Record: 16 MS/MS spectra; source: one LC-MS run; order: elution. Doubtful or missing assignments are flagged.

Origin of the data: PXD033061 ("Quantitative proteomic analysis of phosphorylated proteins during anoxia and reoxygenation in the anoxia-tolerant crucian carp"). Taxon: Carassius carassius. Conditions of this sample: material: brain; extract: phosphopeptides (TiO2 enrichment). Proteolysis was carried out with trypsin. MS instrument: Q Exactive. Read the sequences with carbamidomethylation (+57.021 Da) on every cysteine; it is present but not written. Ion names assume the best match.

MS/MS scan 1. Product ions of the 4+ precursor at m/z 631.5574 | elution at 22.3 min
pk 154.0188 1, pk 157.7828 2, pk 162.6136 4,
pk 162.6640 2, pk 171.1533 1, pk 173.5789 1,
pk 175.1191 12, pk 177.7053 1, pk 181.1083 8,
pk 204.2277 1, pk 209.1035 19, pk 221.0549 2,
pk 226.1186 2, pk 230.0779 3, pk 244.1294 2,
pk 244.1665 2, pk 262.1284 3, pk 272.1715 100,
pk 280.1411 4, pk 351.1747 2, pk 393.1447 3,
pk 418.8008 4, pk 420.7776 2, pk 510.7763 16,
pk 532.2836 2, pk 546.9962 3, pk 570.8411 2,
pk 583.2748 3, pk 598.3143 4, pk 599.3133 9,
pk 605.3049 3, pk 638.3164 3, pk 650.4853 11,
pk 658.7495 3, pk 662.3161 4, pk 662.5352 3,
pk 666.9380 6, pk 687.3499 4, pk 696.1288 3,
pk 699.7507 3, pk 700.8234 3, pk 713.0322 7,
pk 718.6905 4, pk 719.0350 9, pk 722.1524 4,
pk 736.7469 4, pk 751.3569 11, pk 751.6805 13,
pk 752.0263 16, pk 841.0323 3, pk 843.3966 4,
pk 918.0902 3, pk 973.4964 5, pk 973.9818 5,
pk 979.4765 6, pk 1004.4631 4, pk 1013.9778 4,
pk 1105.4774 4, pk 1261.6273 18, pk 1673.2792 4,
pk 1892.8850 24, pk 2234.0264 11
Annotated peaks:
175.1191 → y1
272.1715 → y2
209.1035 → b2
280.1411 → b3
351.1747 → b4
751.3569 → b21^3+
262.1284 → b3-18
2234.0264 → b21-18
181.1083 → a2
230.0779 → DN internal
244.1294 → KD internal
Putative IDs: {"HAAAVDNAVTRS[Phospho]PSIDSVHKDPR": "60%", "HAAAVDNAVTRSPS[Phospho]IDSVHKDPR": "15%", "HAAAVDNAVT[Phospho]RSPSIDSVHKDPR": "10%", "HAAAVDNAVTRSPSIDS[Phospho]VHKDPR": "5%"}

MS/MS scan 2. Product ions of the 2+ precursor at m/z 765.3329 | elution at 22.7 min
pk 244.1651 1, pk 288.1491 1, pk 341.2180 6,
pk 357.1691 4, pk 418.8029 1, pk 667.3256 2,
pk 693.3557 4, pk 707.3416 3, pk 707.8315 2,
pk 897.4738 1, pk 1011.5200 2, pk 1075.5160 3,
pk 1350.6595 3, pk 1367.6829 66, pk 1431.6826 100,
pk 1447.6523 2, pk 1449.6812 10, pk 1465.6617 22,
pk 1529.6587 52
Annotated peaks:
1075.5160 → y11
288.1491 → b2
897.4738 → y9-64
1011.5200 → y11-64
357.1691 → b3-98
667.3256 → b7-98
1529.6587 → p
Putative IDs: {"RMS[Phospho]GGPVPSASM[Oxidation]TR": "60%", "anything else": "40%"}

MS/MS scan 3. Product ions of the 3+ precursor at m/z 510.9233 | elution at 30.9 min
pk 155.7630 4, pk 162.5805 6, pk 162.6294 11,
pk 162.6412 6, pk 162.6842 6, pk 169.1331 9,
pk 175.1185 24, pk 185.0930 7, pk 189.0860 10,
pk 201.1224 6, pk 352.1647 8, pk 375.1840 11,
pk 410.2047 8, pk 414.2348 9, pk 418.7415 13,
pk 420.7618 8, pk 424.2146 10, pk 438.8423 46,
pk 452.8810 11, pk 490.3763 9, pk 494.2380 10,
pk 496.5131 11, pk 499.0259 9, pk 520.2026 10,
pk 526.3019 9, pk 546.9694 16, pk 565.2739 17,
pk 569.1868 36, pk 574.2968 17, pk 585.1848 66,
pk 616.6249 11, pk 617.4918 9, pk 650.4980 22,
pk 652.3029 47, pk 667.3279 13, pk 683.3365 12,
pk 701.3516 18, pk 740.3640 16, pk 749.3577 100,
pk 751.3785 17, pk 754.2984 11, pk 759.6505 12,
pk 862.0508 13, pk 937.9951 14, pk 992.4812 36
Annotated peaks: nothing assigned
Putative IDs: unidentified

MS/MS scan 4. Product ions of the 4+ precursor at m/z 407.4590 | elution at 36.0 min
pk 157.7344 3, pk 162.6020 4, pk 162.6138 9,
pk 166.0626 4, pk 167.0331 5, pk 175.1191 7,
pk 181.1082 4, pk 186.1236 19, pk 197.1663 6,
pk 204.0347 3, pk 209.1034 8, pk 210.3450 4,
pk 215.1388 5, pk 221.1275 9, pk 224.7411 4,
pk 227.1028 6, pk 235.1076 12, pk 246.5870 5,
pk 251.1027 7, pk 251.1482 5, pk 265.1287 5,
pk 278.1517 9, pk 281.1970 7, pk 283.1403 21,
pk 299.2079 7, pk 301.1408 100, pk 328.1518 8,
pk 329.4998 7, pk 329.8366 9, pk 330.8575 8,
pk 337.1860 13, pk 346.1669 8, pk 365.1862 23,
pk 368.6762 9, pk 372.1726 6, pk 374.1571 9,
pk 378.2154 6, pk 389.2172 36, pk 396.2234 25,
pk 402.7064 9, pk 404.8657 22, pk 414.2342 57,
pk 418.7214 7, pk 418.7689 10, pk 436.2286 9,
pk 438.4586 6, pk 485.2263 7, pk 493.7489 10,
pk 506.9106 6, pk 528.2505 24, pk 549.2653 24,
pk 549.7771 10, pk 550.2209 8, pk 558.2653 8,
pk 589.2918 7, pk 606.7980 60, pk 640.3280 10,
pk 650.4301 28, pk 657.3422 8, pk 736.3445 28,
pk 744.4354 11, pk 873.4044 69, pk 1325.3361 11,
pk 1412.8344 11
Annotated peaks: nothing assigned
Putative IDs: no confident match

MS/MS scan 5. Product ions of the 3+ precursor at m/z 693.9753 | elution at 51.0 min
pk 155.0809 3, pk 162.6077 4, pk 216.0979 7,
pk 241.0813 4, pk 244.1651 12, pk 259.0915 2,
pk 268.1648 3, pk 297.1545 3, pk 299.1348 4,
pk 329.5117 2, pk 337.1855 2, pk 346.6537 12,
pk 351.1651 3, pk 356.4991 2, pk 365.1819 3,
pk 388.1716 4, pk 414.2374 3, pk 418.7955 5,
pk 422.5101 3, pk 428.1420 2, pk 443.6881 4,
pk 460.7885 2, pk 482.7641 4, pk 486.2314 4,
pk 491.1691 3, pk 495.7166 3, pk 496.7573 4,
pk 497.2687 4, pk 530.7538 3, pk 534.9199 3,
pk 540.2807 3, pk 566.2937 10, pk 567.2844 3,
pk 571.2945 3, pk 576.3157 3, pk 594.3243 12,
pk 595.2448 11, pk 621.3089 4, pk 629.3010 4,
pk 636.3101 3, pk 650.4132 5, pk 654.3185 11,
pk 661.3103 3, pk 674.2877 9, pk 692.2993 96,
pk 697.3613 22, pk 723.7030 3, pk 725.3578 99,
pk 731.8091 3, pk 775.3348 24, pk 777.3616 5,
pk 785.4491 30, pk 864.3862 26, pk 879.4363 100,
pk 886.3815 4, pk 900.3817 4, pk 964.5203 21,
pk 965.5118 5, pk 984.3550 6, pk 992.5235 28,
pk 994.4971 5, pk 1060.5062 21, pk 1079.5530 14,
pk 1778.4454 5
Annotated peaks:
244.1651 → y2
595.2448 → y5
692.2993 → y6
346.6537 → y6^2+
486.2314 → b4
654.3185 → b6
725.3578 → b7
879.4363 → b9
992.5235 → b10
496.7573 → b10^2+
1079.5530 → b11
540.2807 → b11^2+
497.2687 → y5-98
594.3243 → y6-98
674.2877 → y6-18
775.3348 → y7-98
388.1716 → y7-98^2+
984.3550 → y8-17
495.7166 → y9-98^2+
629.3010 → y12-98^2+
636.3101 → b6-18
697.3613 → a7
964.5203 → a10
661.3103 → p-98^3+
155.0809 → PG internal
216.0979 → SQ internal
241.0813 → EE-18 internal
259.0915 → EE internal
268.1648 → PGL internal
297.1545 → AAPG internal
337.1855 → PAAP internal
Putative IDs: {"AEERPAAPGLSQT[Phospho]PPSS[Phospho]PK": "90%", "AEERPAAPGLSQT[Phospho]PPS[Phospho]SPK": "10%"}
Calculated monoisotopic mass: 2078.9075 Da
Matched intensity: 74%

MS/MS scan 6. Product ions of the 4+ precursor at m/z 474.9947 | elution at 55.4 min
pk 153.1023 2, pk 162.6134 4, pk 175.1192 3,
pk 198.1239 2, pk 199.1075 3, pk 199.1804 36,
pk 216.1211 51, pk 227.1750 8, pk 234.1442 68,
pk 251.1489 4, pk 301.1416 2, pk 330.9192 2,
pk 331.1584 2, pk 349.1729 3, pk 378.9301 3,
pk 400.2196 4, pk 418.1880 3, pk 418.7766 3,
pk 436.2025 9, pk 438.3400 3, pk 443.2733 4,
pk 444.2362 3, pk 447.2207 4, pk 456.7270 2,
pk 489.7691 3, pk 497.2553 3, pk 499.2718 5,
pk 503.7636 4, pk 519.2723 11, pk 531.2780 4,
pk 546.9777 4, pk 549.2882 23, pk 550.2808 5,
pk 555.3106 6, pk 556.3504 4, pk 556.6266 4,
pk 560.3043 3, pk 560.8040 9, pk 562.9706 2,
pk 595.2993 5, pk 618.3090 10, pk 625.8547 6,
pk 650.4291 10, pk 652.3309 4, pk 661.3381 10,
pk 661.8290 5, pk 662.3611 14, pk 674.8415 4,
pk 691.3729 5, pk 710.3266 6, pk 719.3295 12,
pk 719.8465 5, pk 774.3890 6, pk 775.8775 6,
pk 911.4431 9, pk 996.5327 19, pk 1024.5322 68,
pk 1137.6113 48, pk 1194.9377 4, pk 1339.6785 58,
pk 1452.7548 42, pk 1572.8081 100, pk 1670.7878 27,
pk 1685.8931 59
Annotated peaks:
234.1442 → y2
349.1729 → y3
436.2025 → y4
549.2882 → y5
400.2196 → y7^2+
1670.7878 → y14
595.2993 → y15^3+
227.1750 → b2
674.8415 → b11^2+
331.1584 → y3-18
418.1880 → y4-18
531.2780 → y5-18
1572.8081 → y14-98
1685.8931 → y15-98
443.2733 → b8-98^2+
1137.6113 → b10-98
625.8547 → b11-98^2+
199.1804 → a2
251.1489 → HL internal
Putative IDs: {"LLGTRKS[Phospho]FDHLISDSK": "70%", "LLGT[Phospho]RKSFDHLISDSK": "25%"}

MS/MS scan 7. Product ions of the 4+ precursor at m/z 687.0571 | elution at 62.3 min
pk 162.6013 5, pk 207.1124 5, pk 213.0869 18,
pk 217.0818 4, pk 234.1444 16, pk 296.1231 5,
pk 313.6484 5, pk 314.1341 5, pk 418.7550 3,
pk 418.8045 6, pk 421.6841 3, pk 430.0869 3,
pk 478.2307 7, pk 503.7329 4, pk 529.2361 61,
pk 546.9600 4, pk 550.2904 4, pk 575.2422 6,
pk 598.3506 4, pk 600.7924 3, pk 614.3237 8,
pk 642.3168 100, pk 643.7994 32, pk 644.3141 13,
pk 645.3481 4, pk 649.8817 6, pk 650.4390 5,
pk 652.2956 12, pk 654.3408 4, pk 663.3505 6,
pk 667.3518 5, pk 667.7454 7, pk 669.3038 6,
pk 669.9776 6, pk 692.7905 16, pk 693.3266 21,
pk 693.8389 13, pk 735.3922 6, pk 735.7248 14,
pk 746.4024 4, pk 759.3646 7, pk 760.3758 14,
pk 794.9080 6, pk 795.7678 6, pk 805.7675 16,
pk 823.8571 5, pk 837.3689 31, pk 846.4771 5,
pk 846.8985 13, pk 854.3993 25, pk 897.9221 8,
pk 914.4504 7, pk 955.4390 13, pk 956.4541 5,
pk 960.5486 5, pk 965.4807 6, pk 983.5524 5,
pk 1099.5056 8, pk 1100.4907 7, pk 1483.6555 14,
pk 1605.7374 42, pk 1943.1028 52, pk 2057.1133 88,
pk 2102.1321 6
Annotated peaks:
234.1444 → y2
692.7905 → y12^2+
1483.6555 → y13
823.8571 → y14^2+
529.2361 → b5
642.3168 → b6
854.3993 → b8
955.4390 → b9
478.2307 → b9^2+
1099.5056 → b11
652.2956 → y6-98
965.4807 → y9-98
643.7994 → y12-98^2+
693.3266 → y13-98^2+
1605.7374 → y15-98
846.8985 → y16-98^2+
1100.4907 → y20-17^2+
837.3689 → b8-17
614.3237 → a6
213.0869 → PD internal
217.0818 → DT internal
296.1231 → PDT-18 internal
314.1341 → PDT internal
Putative IDs: {"AGREDIPDTSGYVSAYKGQGS[Phospho]YESK": "80%", "AGREDIPDTSGYVSAYKGQGSYES[Phospho]K": "5%"}

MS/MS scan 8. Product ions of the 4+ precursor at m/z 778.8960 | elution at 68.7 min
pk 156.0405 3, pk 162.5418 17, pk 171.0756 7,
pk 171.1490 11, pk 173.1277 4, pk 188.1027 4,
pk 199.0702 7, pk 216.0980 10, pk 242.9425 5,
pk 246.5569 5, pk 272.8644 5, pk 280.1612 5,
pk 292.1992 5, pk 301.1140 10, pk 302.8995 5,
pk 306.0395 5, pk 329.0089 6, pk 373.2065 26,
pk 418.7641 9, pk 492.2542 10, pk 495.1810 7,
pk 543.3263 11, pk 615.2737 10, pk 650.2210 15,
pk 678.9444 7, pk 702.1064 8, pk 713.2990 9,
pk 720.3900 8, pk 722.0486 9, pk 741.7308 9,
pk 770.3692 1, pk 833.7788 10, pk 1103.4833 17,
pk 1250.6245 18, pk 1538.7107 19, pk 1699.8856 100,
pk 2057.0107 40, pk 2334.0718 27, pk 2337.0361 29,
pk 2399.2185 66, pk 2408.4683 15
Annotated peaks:
373.2065 → y3
1699.8856 → y15
2399.2185 → y21
216.0980 → b2
615.2737 → b6
199.0702 → b2-17
188.1027 → a2
301.1140 → DGQ internal
Putative IDs: {"NTDGQVVTELNEITTNDKPKAEDVKPEK": "60%", "anything else": "40%"}

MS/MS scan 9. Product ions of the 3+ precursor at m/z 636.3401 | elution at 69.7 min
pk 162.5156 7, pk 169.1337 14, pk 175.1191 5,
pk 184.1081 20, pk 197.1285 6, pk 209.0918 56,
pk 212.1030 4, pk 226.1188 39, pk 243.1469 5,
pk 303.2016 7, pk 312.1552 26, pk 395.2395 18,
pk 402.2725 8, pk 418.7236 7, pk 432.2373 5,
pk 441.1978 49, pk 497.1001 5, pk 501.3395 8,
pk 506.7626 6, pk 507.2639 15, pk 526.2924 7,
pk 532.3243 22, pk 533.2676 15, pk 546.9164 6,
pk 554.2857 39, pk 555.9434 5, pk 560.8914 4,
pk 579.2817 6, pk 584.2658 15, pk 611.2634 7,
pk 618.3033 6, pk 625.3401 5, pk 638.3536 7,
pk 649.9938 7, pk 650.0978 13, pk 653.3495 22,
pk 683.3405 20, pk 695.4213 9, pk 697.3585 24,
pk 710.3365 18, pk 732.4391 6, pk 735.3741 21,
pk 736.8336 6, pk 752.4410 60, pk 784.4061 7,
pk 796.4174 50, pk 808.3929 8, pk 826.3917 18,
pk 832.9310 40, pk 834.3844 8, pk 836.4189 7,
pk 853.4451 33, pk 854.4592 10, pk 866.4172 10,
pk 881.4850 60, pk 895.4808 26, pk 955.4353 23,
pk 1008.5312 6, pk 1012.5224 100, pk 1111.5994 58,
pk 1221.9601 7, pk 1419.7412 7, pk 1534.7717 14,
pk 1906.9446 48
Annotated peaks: nothing assigned
Putative IDs: no peptide assigned

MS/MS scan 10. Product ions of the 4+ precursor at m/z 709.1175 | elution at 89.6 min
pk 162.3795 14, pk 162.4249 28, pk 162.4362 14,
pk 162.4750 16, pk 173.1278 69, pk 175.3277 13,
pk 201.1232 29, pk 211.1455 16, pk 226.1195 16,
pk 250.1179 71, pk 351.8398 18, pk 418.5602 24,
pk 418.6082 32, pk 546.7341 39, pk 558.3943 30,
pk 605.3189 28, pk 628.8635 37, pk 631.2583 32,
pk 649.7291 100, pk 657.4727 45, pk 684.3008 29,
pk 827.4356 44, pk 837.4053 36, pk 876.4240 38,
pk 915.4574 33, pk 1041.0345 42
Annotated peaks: nothing assigned
Putative IDs: no peptide assigned

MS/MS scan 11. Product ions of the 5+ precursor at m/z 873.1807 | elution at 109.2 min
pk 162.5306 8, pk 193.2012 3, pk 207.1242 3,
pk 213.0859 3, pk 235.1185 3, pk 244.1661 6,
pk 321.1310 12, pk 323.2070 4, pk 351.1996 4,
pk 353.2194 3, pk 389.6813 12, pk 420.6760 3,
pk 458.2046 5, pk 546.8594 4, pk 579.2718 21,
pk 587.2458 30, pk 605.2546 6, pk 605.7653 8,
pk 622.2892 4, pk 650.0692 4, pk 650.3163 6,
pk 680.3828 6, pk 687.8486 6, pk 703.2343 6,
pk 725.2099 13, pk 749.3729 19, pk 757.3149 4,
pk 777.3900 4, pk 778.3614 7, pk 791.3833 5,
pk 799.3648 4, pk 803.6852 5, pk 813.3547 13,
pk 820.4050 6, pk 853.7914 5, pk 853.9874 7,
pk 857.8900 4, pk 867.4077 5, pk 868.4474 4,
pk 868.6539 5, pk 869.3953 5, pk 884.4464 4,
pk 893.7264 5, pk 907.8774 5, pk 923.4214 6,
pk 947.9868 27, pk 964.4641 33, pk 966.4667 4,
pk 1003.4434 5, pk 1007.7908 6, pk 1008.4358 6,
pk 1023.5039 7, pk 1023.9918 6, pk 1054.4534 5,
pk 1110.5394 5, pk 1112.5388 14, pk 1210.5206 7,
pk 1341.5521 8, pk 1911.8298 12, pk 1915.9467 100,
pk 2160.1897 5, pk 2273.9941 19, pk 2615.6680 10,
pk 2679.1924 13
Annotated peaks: nothing assigned
Putative IDs: none found

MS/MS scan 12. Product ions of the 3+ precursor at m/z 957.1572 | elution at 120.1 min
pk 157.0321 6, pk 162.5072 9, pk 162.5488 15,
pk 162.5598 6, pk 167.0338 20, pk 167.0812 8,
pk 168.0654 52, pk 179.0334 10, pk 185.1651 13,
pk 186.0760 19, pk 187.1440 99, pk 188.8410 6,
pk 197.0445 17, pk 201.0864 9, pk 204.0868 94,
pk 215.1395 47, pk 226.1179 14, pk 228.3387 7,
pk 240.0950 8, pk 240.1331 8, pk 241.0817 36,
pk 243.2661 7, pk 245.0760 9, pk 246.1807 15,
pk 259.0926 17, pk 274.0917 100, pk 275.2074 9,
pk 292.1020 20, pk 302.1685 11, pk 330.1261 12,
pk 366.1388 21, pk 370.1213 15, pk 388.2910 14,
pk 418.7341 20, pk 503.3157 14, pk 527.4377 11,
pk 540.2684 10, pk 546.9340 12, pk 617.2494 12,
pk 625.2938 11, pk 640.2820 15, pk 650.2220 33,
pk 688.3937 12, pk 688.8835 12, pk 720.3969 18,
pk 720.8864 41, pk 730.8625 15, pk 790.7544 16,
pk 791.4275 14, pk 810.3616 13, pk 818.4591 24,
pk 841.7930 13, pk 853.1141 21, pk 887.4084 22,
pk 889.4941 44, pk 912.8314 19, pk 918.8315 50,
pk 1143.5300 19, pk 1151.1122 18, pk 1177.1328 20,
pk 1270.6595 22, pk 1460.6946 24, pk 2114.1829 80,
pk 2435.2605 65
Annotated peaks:
275.2074 → y2
388.2910 → y3
503.3157 → y4
818.4591 → y7
889.4941 → y8
2114.1829 → y19
215.1395 → b2
302.1685 → b3
187.1440 → a2
330.1261 → VDD internal
Putative IDs: {"TLSTS[Phospho]GESLYHVLGVDKLATVDDIKK": "30%", "TLST[Phospho]SGESLYHVLGVDKLATVDDIKK": "25%", "TLSTSGESLY[Phospho]HVLGVDKLATVDDIKK": "20%", "TLSTSGES[Phospho]LYHVLGVDKLATVDDIKK": "10%", "anything else": "15%"}

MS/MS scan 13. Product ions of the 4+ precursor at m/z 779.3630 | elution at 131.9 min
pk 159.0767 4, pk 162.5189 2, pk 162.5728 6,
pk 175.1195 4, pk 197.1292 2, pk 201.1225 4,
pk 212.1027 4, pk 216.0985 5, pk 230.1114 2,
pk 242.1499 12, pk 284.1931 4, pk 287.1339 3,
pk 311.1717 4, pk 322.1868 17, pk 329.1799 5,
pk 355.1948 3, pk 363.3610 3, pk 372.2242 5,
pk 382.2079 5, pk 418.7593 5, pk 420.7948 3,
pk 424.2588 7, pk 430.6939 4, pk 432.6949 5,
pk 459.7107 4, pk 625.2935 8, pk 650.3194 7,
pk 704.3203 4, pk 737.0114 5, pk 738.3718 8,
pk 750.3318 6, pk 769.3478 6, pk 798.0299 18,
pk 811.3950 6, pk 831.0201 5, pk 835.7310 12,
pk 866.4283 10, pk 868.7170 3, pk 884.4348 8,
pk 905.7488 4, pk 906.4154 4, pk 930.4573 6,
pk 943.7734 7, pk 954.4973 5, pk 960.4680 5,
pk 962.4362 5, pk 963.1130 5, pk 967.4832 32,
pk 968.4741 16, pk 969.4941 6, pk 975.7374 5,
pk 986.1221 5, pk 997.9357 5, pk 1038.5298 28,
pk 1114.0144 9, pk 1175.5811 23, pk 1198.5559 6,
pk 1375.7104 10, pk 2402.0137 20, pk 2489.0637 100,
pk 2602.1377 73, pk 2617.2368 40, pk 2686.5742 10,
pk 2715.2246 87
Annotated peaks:
175.1195 → y1
322.1868 → y2
625.2935 → y5
738.3718 → y6
866.4283 → y7
967.4832 → y8
1038.5298 → y9
1175.5811 → y10
1375.7104 → y12
811.3950 → y14^2+
704.3203 → y18^3+
2489.0637 → y22
2602.1377 → y23
2715.2246 → y24
905.7488 → y24^3+
962.4362 → y26^3+
986.1221 → y27^3+
159.0767 → b2
230.1114 → b3
287.1339 → b4
750.3318 → b22^3+
2617.2368 → y24-98
212.1027 → b3-18
382.2079 → b5-18
201.1225 → IS internal
216.0985 → SAG internal
242.1499 → QI internal
311.1717 → QIS-18 internal
329.1799 → QIS internal
Putative IDs: {"ASAGLLLS[Phospho]GPGRSMDMDISHATQISSEFR": "50%", "ASAGLLLSGPGRS[Phospho]MDMDISHATQISSEFR": "45%"}

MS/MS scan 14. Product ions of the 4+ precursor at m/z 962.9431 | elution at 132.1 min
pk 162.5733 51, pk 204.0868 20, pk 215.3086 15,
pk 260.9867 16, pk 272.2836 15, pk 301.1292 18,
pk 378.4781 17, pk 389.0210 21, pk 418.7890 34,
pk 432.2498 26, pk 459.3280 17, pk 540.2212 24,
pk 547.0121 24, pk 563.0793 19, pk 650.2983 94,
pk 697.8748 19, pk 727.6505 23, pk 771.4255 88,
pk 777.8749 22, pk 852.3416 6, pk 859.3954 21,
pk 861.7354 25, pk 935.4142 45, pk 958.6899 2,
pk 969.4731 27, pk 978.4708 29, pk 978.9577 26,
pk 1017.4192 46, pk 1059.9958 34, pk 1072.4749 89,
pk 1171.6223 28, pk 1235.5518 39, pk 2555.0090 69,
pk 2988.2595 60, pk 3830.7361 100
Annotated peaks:
432.2498 → y4
935.4142 → y8
1072.4749 → y9
978.4708 → y17^2+
1059.9958 → y18^2+
1017.4192 → b9
969.4731 → y17-18^2+
958.6899 → p-17^4+
Putative IDs: {"KDDNNESDVVESLDAVYHTGTFVQIHEMQDLGDK": "60%", "anything else": "40%"}

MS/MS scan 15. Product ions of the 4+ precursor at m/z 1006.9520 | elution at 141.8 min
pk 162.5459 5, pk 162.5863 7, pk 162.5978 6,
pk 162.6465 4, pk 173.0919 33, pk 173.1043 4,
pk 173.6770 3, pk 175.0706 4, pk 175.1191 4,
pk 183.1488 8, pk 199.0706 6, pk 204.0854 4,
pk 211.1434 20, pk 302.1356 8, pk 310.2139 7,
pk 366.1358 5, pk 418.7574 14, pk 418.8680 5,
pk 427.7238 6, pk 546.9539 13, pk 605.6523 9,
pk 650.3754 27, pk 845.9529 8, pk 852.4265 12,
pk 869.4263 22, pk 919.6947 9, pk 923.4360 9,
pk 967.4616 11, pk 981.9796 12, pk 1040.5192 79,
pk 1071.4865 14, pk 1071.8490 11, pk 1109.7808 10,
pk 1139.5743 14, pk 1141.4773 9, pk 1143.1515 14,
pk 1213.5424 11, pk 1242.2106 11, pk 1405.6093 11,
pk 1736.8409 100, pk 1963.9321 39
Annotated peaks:
175.1191 → y1
852.4265 → y6
1040.5192 → y8
1139.5743 → y9
1736.8409 → y14
981.9796 → y16^2+
173.0919 → b2
302.1356 → b3
175.0706 → SS internal
183.1488 → PL-28 internal
211.1434 → PL internal
310.2139 → PLV internal
Putative IDs: {"TAES[Phospho]PLVSSGEADHENLASSPEPEEELVSTWESFKR": "20%", "TAESPLVSSGEADHENLASS[Phospho]PEPEEELVSTWESFKR": "20%", "TAESPLVS[Phospho]SGEADHENLASSPEPEEELVSTWESFKR": "5%", "TAESPLVSSGEADHENLAS[Phospho]SPEPEEELVSTWESFKR": "5%", "anything else": "50%"}

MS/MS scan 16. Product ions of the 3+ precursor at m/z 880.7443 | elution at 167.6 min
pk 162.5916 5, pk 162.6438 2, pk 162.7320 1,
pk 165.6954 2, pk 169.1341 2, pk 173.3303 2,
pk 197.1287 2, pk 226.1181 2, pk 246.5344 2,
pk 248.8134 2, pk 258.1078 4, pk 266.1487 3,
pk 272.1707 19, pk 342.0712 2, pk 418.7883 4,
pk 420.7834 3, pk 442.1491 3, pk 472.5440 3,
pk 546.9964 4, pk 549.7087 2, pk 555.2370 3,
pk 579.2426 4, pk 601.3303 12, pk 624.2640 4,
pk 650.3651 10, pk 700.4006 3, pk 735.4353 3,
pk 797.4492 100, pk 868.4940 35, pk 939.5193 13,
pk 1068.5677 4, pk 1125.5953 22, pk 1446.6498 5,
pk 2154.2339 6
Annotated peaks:
272.1707 → y2
601.3303 → y5
700.4006 → y6
797.4492 → y7
868.4940 → y8
939.5193 → y9
1068.5677 → y10
1125.5953 → y11
342.0712 → b3
169.1341 → PV-28 internal
197.1287 → PV internal
258.1078 → GEA internal
266.1487 → PPA internal
Putative IDs: {"SS[Phospho]SSEIS[Phospho]PPALSVIGEAAPVSLEPR": "15%", "S[Phospho]SSSEIS[Phospho]PPALSVIGEAAPVSLEPR": "15%", "SSS[Phospho]SEIS[Phospho]PPALSVIGEAAPVSLEPR": "15%", "S[Phospho]SSSEISPPALS[Phospho]VIGEAAPVSLEPR": "10%", "anything else": "45%"}